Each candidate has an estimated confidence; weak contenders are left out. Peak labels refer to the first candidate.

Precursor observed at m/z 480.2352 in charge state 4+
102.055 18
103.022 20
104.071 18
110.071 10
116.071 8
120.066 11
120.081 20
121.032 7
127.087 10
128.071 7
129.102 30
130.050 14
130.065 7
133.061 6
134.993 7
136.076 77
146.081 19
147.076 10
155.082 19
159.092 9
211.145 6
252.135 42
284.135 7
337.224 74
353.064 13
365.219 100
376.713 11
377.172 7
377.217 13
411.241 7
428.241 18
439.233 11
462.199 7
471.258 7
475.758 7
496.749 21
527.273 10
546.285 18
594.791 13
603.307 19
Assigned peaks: y1 at 147.076 | y2 at 284.135 | y7++ at 439.233 | y8++ at 496.749 | y9++ at 546.285 | y10++ at 603.307 | y1-NH3 at 130.050 | y10-NH3++ at 594.791 | imm(E) at 102.055 | imm(H) at 110.071 | imm(Y) at 136.076
Peptide matches:
1. YEGLSYNVDSLHQKHQ | strong, 90%
Theoretical neutral mass: 1916.9017 Da
Precursor error: +5.2 ppm
Bond coverage: 6 of 15
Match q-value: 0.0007
Source protein: Disintegrin and metalloproteinase domain-containing protein 10 (ADAM10, O14672)
Species: Homo sapiens
Observed mass: 1916.912 Da
Order not shown by the fragments: Y1-Y6, S10-K14

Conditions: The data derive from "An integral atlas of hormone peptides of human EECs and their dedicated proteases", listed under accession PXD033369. The sample analysed here came from Homo sapiens. Experimental condition: genotype: wild type. Undigested sample; no protease applied. The spectra were recorded on Orbitrap Exploris 480.